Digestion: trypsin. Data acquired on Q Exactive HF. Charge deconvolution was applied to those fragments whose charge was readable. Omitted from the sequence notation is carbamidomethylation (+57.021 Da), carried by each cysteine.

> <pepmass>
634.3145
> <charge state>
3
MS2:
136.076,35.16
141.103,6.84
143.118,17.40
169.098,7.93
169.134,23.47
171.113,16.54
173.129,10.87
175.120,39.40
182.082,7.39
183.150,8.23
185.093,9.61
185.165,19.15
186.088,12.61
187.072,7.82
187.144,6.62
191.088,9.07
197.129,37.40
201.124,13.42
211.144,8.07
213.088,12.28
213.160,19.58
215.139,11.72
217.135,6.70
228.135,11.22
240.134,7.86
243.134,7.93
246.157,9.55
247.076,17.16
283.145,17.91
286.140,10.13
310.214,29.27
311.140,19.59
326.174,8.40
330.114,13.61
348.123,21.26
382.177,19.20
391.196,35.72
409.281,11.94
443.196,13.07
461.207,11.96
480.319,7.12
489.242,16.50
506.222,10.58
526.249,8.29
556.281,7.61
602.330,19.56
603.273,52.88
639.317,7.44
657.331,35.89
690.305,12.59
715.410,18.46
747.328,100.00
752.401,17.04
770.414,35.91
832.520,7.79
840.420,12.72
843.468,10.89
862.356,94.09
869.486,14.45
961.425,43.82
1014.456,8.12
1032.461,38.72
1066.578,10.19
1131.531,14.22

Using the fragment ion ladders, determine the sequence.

The precursor, m/z 634.3145 with charge state 3+, has neutral mass 1899.922 Da.

y-ion ladder, read starting at the C-terminus, from H2O plus a proton (19.018):
y1 175.120: +156.102 = R
y3 391.196: +216.076 = perhaps D + T, or E + S (order unknown)
y4 506.222: +115.026 = D
y5 603.273: +97.051 = P
y6 690.305: +87.032 = S
y7 747.328: +57.023 = G
y8 862.356: +115.028 = D
y9 961.425: +99.069 = V
y10 1032.461: +71.036 = A
y11 1131.531: +99.070 = V
What remains between the final y ion and the whole peptide (MH+)? 769.40 = a gap, left open

b ions in order from the N-terminus, measured from a proton (1.007):
b2 247.076: +246.069 = perhaps D + M (order unknown)
b3 348.123: +101.047 = T
b4 461.207: +113.084 = L/I
b6 657.331: +196.124 = perhaps P + V (order unknown)
b7 770.414: +113.083 = L/I
b8 869.486: +99.072 = V

What the steps support is [246.069 Da]TL[196.124 Da]LVAVDGSPD[216.076 Da]R; they leave the rest open. L = Leu or Ile.

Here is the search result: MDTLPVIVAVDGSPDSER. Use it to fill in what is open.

246.069: MD, 246.067 by calculation
196.124: PV, 196.121 by calculation
216.076: SE, 216.075 by calculation
Calculated mass 1899.925 Da; observed 1899.922 Da.

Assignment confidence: 99%
Marked peaks: 143.118 internal-VA-28; 169.134 internal-PV-28; 171.113 internal-VA; 175.120 y1; 183.150 internal-LP-28; 185.093 internal-SP; 185.165 internal-VI-28; 187.144 internal-TL-28; 197.129 internal-PV; 211.144 internal-LP; 213.088 internal-PD; 213.160 internal-VI; 215.139 internal-TL; 247.076 b2; 286.140 internal-AVD; 310.214 internal-LPV; 330.114 b3-18; 348.123 b3; 391.196 y3; 409.281 internal-PVIV; 443.196 b4-18; 461.207 b4; 480.319 internal-PVIVA; 506.222 y4; 603.273 y5; 639.317 b6-18; 657.331 b6; 690.305 y6; 747.328 y7; 752.401 b7-18; 770.414 b7; 862.356 y8; 869.486 b8; 961.425 y9; 1014.456 y10-18; 1032.461 y10; 1131.531 y11